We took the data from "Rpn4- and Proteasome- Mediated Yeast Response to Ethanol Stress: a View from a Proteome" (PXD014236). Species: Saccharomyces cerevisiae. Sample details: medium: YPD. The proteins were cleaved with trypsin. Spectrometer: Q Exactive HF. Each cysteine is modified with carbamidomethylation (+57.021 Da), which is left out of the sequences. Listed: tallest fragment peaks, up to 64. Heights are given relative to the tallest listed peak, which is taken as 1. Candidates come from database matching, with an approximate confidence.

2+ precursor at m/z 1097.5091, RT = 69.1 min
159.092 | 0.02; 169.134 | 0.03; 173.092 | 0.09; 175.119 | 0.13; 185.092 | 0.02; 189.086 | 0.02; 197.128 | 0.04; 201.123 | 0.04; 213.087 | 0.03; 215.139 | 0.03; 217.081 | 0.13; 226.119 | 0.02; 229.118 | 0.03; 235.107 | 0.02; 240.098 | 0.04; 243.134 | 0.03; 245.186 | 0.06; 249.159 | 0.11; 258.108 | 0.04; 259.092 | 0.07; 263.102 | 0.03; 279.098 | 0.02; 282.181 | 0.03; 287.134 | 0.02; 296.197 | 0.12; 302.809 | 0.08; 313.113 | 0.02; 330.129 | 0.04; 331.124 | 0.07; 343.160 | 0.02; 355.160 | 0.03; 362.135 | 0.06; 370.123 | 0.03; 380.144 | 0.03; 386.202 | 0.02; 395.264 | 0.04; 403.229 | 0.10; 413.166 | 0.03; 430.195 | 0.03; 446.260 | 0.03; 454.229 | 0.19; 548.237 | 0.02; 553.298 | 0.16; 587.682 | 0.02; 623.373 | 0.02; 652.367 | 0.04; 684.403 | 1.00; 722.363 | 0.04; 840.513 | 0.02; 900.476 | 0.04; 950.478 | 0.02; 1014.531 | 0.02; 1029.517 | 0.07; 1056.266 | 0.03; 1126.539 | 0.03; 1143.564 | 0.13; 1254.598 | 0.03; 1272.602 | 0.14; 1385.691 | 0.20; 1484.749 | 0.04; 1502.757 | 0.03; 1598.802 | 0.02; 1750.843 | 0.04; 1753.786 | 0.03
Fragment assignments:
mz,ion
175.12,y1
185.09,internal-DP-CO
189.09,a2
201.12,internal-VE-CO
213.09,internal-DP
215.14,internal-LE-CO
217.08,b2
229.12,internal-VE
243.13,internal-LE
282.18,internal-PAI
287.13,y2-NH3
313.11,internal-SEN-H2O
331.12,internal-SEN
343.16,internal-ENV
362.14,b3-H2O
380.14,b3
386.20,y3-NH3
403.23,y3
430.20,internal-SENV
684.40,y6
900.48,y8
1029.52,y9
1126.54,y10-NH3
1143.56,y10
1254.60,y11-H2O
1272.60,y11
1385.69,y12
1484.75,y13
1598.80,y14
Possible sequences:
#1 SEYSENVLENETDPAIVER (prob. 99%)
Elemental formula: C92H144N24O38
Calculated mass: 2193.0073 Da
Precursor mass error: -1.7 ppm
Matched intensity: 60%
Bond coverage: 12 of 18
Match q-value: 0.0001
Protein: Silent chromatin protein ESC1 (ESC1, Q03661)
Location: 489-507
Organism: Saccharomyces cerevisiae
Precursor neutral mass: 2193.004 Da
Order not shown by the fragments: S1-E2, S4-E5, T12-D13, P14-I16, V17-E18